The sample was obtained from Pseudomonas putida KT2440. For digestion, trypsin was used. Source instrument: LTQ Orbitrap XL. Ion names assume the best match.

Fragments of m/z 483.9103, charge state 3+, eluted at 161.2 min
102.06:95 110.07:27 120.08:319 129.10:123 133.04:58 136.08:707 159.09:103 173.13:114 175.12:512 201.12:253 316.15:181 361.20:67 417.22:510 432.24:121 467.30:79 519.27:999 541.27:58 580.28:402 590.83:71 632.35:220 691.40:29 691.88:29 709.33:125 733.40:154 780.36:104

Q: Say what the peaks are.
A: [(133.04, "imm. C(cam)"), (159.09, "imm. W"), (173.13, "a2"), (175.12, "y1"), (201.12, "b2"), (316.15, "b3"), (361.20, "y2"), (432.24, "y3"), (519.27, "y4"), (632.35, "y5"), (733.40, "y6")]

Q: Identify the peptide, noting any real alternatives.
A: LSDLAGC(+57.02)TLSAWR - near certain, 99%